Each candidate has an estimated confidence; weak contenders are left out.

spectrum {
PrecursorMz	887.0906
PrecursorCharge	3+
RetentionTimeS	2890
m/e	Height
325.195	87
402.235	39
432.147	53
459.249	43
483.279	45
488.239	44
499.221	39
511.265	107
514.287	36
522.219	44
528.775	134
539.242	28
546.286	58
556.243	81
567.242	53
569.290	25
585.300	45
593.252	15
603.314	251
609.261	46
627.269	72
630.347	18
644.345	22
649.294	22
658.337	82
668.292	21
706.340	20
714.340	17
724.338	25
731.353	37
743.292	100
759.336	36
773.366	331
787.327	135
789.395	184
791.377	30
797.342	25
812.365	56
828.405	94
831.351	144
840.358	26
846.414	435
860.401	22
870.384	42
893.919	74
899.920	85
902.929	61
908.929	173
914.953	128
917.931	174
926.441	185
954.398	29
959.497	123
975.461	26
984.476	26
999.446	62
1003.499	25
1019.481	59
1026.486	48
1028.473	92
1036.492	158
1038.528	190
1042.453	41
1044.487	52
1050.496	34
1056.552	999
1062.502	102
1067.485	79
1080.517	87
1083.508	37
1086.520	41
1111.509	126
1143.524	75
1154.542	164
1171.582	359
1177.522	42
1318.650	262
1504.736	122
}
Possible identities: unidentified
Observed mass: 2658.250 Da

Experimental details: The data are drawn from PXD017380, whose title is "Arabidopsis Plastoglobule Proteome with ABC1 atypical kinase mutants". The sample under study is from Arabidopsis thaliana. Conditions of this sample: strain: Col-0; time: 2.5 weeks growth; medium: soil, 16 hour photoperiod. The protease here was trypsin. The data come from Q Exactive.